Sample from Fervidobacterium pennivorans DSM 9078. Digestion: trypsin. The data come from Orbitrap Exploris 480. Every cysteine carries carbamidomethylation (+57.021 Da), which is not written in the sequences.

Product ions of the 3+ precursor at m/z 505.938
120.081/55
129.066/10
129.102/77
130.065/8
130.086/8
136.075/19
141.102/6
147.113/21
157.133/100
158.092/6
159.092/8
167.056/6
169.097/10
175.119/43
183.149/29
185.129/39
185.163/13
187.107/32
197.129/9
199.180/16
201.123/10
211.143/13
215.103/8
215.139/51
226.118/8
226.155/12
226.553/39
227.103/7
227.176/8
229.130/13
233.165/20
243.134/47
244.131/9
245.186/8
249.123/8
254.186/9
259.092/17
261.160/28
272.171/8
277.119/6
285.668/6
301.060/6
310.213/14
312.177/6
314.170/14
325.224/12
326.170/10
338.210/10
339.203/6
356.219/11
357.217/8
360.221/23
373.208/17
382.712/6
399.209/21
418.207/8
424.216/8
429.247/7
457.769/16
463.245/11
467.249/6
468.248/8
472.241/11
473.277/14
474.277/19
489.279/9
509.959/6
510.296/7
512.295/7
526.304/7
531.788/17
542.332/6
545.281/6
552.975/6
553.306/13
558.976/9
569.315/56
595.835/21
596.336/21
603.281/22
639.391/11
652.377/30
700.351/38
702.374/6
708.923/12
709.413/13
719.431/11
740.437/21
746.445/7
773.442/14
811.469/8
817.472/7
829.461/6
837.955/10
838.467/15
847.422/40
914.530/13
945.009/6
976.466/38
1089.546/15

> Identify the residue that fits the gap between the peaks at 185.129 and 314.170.
The spacing of 129.041 matches glutamate (E), whose residue mass is 129.043.

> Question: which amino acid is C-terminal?
Arginine, i.e. R.

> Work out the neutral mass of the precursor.
1514.792 Da [(m/z − 1.00728) × 3].

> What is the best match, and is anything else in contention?
ALELLEFMGISHR, confident

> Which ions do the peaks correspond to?
- imm F, 120.081
- a2, 157.133
- y1-NH3, 158.092
- y1, 175.119
- b2, 185.129
- y2, 312.177
- b3, 314.170
- internal LEL-H2O, 338.210
- internal LEL, 356.219
- y3, 399.209
- y7^2, 424.216
- y4, 512.295
- y9^2, 545.281
- y5, 569.315
- y6, 700.351
- y7, 847.422
- y8, 976.466
- y9, 1089.546